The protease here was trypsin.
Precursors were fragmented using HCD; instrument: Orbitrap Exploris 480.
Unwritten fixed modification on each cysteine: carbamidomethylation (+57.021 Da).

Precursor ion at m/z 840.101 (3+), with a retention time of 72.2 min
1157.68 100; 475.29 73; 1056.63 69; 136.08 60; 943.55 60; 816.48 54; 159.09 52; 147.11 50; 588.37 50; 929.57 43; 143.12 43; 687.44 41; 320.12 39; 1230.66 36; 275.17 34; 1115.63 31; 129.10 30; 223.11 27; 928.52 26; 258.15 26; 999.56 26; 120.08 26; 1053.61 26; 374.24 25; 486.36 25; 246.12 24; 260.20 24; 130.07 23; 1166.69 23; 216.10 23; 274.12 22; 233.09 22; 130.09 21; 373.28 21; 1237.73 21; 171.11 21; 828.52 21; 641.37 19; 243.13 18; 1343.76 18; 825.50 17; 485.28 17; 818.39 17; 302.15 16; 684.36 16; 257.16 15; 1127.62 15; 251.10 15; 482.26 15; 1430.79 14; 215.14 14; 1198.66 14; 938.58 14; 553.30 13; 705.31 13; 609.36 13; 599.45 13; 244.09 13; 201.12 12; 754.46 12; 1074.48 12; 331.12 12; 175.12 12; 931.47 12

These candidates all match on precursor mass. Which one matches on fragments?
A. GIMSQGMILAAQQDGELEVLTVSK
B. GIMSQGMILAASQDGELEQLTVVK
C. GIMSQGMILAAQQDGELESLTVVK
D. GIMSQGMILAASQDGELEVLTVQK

It's D: GIMSQGMILAASQDGELEVLTVQK. b and y ions with a match: 6 for A, 11 for B, 6 for C and 15 for D.

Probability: 0.99
Peak labels: 129.10: y1-H2O, 130.09: y1-NH3, 143.12: a2, 147.11: y1, 171.11: b2, 257.16: y2-H2O, 258.15: y2-NH3, 275.17: y2, 302.15: b3, 331.12: internal SQD, 374.24: y3, 475.29: y4, 588.37: y5, 687.44: y6, 705.31: b7, 816.48: y7, 818.39: b8, 929.57: y8, 931.47: b9, 1115.63: y10, 1230.66: y11